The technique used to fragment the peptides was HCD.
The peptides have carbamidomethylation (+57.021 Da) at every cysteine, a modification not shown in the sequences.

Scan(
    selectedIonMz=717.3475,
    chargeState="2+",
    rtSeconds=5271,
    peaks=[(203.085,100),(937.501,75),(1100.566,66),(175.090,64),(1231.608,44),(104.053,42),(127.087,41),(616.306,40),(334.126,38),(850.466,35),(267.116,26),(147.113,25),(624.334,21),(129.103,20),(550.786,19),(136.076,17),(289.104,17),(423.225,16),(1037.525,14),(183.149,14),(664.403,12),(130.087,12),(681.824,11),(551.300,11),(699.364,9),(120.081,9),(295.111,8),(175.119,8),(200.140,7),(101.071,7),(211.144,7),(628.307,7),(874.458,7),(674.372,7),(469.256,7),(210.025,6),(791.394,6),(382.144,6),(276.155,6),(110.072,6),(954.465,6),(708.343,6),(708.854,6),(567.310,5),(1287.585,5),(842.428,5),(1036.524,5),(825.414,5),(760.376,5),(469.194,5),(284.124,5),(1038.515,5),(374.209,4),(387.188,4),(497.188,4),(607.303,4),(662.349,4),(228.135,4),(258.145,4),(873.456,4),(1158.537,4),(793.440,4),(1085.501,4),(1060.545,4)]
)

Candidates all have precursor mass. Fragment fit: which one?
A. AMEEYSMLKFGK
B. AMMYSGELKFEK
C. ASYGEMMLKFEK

B, which is AMMYSGELKFEK. Matched b and y ion counts: 6 for A, 18 for B and 7 for C.

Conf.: 99%
Explained peaks:
104.053: imm(M)
120.081: imm(F)
129.103: y1-H2O
130.087: y1-NH3
136.076: imm(Y)
147.113: y1
175.090: a2
203.085: b2
258.145: y2-H2O
267.116: int. MY-CO
276.155: y2
295.111: int. MY
334.126: b3
382.144: int. MYS
387.188: int. SGEL
423.225: y3
469.194: a4
469.256: y8^2+
497.188: b4
550.786: y9^2+
607.303: y10-H2O^2+
616.306: y10^2+
664.403: y5
681.824: y11^2+
708.343: parent-H2O^2+
793.440: y6
850.466: y7
937.501: y8
1100.566: y9
1158.537: b10
1231.608: y10
1287.585: b11